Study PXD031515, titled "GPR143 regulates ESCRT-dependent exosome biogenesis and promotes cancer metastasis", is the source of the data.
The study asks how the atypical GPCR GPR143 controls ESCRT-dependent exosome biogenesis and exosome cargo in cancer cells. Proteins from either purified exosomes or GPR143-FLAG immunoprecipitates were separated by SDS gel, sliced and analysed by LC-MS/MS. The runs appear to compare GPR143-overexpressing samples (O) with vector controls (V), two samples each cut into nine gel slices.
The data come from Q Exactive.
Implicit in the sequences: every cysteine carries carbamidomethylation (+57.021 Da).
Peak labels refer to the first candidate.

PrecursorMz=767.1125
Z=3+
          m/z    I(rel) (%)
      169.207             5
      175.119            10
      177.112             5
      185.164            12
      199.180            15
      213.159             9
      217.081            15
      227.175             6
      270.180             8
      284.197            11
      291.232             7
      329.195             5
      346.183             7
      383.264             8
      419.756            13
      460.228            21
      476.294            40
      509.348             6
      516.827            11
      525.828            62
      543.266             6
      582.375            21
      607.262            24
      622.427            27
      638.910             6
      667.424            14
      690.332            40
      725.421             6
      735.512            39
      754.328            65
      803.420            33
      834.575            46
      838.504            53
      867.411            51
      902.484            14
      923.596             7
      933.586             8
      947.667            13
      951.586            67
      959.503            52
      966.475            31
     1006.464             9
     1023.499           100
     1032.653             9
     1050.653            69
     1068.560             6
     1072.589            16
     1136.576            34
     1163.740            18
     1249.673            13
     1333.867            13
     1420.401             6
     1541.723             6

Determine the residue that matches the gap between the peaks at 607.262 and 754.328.
The match is phenylalanine (F): gap 147.066, residue mass 147.068.

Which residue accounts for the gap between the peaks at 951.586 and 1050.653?
The gap equals 99.067 and corresponds to valine (V), which has a residue mass of 99.068.

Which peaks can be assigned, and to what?
  175.12 y1 +R
  346.18 y3 +GN
  460.23 y4 +N
  607.26 y5 +M[Oxidation]
  754.33 y6 +F
  867.41 y7 +I
  966.48 y8 +V
  1023.50 y9 +G
  1136.58 y10 +L
  1249.67 y11 +I
  217.08 b2 +DT
  725.42 b7
  838.50 b8 +L
  419.76 b8++
  951.59 b9 +L
  476.29 b9++
  1050.65 b10 +V
  525.83 b10++
  1163.74 b11 +I
  582.38 b11++
  638.91 b12++ +L
  667.42 b13++ +G
  543.27 y5-CH4SO
  690.33 y6-CH4SO
  803.42 y7-CH4SO
  902.48 y8-CH4SO
  959.50 y9-CH4SO
  1006.46 y9-NH3
  1072.59 y10-CH4SO
  933.59 b9-H2O
  1032.65 b10-H2O
  516.83 b10-H2O++
  923.60 a9
  185.16 internal LV-CO
  199.18 internal LL-CO
  213.16 internal LV
  227.18 internal LL
  270.18 internal LGV
  284.20 internal LGL
  383.26 internal VILG
  509.35 internal PKLGL
  622.43 internal PKLGLL

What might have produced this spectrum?
DTPKLGLLLVILGVIFM[Oxidation]NGNR 99%

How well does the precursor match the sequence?
The m/z calculates to 767.1117, so the error is +1.0 ppm.